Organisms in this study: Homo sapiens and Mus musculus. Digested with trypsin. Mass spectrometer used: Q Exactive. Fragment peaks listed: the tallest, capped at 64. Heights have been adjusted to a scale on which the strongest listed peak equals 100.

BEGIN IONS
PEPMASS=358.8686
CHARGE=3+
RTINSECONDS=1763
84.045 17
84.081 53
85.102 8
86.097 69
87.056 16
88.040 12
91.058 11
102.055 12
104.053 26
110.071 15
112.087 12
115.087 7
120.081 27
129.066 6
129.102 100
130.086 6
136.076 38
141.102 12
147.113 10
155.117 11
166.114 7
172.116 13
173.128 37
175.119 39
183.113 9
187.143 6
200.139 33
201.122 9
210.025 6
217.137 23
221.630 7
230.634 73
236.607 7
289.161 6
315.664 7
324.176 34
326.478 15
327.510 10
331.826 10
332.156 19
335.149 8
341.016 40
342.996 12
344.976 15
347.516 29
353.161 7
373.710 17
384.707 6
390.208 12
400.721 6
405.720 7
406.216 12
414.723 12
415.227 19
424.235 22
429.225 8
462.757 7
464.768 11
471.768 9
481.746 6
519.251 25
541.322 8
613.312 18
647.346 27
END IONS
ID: NLTVKETNR, 99%
Modifications: none
Formula: C44H79N15O16
Calculated monoisotopic mass: 1073.5829 Da
Mass error: +1.0 ppm
Backbone bonds with an ion: 7 of 8
Observed mass: 1073.584 Da
Fragment matches: imm L/I = 86.097, imm K-NH3 = 84.081, y1 = 175.119, y5(2+) = 324.176, a2 = 200.139, y5 = 647.346, y4 = 519.251, y7(2+) = 424.235, y7-H2O(2+) = 415.227, imm E-H2O = 84.045, y6(2+) = 373.710, a1 = 87.056, y3 = 390.208, imm R-NH3 = 112.087, imm E = 102.055, y8-H2O(2+) = 471.768, y5-NH3(2+) = 315.664, y2 = 289.161